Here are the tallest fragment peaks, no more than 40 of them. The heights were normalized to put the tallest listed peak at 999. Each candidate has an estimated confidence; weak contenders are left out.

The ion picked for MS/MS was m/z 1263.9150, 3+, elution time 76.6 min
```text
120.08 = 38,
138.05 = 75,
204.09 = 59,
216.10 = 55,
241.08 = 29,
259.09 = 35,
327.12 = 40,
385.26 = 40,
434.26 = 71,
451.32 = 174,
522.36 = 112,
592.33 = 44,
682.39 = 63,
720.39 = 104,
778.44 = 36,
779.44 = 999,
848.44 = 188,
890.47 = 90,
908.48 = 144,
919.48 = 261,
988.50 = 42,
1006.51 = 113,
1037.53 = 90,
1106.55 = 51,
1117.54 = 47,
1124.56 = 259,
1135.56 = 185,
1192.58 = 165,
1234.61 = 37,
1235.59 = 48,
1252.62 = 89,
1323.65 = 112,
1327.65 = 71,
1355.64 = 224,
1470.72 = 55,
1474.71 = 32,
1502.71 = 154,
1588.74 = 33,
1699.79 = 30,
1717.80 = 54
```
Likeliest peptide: [TMTpro]-EGTQQASEGYFSQSQEEEFAQSEEPC[Carbamidomethyl]AK[TMTpro]
Certainty: high
Monoisotopic mass: 3788.7245 Da
Precursor error: -0.3 ppm
Explained intensity: 94%
Cleavages seen: 21 of 27
Protein match: Drebrin (Dbn1, Q07266)
Position in protein: 646-673
Protein's organism: Rattus norvegicus
Precursor neutral mass: 3788.723 Da
Assigned peaks: 120.08 [immonium F] | 216.10 [internal SQ] | 241.08 [internal EE-H2O] | 259.09 [internal EE] | 434.26 [b_1] | 451.32 [y_1] | 522.36 [y_2] | 592.33 [b_3] | 682.39 [y_3] | 720.39 [b_4] | 779.44 [y_4] | 848.44 [b_5] | 890.47 [y_5-H2O] | 908.48 [y_5] | 919.48 [b_6] | 988.50 [b_7-H2O] | 1006.51 [b_7] | 1037.53 [y_6] | 1106.55 [y_7-H2O] | 1117.54 [b_8-H2O] | 1124.56 [y_7] | 1135.56 [b_8] | 1192.58 [b_9] | 1234.61 [y_8-H2O] | 1235.59 [y_8-NH3] | 1252.62 [y_8] | 1323.65 [y_9] | 1327.65 [a_10] | 1355.64 [b_10] | 1470.72 [y_10] | 1474.71 [a_11] | 1502.71 [b_11] | 1699.79 [b_13-H2O] | 1717.80 [b_13]

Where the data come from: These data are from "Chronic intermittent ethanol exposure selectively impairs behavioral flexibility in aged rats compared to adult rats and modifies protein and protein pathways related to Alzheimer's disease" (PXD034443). The sample material stems from Rattus norvegicus. Sample conditions: material: hippocampus; time: young adult (8 weeks old at start); tmt mix: ethanol gavage and water gavage rats; fraction: 4. Proteins were digested with trypsin. What were the spectra measured on? Q Exactive HF.